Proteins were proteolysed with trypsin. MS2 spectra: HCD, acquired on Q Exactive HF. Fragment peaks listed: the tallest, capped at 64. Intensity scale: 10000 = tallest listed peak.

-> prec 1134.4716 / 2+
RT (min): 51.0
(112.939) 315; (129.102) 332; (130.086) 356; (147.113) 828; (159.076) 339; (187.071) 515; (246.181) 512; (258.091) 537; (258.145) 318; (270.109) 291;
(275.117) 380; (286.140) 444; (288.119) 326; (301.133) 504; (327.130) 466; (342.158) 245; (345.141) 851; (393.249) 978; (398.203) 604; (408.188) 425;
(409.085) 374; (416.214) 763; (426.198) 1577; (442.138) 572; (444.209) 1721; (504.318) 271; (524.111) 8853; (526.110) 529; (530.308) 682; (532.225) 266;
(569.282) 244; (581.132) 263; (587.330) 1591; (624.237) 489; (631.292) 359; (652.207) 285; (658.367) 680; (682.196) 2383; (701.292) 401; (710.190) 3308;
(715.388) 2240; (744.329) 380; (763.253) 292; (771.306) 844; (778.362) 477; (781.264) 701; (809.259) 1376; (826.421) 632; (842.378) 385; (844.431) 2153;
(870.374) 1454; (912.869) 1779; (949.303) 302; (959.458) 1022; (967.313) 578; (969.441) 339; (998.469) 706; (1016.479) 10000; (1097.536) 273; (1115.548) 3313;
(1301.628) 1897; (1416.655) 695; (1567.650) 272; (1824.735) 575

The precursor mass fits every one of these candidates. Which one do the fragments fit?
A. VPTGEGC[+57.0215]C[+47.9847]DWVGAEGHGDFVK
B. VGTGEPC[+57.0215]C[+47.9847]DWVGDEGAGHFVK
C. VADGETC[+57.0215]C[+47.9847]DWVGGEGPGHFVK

The answer is VGTGEPC[+57.0215]C[+47.9847]DWVGDEGAGHFVK, option B. b and y ions matched in the spectrum: 11 for A, 20 for B and 6 for C.

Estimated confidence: highly likely
Ions assigned: {"y10+": 1016.479, "PC[+57.0215]C[+47.9847]D internal": 524.111, "y11+": 1115.548, "PC[+57.0215]C[+47.9847]DW internal": 710.190, "y7+": 715.388, "y8+": 844.431, "y12+": 1301.628, "y16++": 912.869, "b5+": 444.209, "y5+": 587.330, "b5-H2O+": 426.198, "PC[+57.0215]C[+47.9847]DWV internal": 809.259, "y9+": 959.458, "y3+": 393.249, "GTGE internal": 345.141, "y1+": 147.113, "a5+": 416.214, "y10-H2O+": 998.469, "y13+": 1416.655, "y4+": 530.308, "y6+": 658.367, "y8-H2O+": 826.421, "b9+": 967.313, "y16+": 1824.735, "PC[+57.0215] internal": 258.091, "GE internal": 187.071, "y2+": 246.181, "b7+": 701.292, "PC[+57.0215]C[+47.9847] internal": 409.085, "y1-NH3+": 130.086, "GT internal": 159.076, "a2+": 129.102, "TGE internal": 288.119, "b3+": 258.145, "b9-H2O+": 949.303, "TGE-H2O internal": 270.109, "y11-H2O+": 1097.536, "y14+": 1567.650, "GHF internal": 342.158}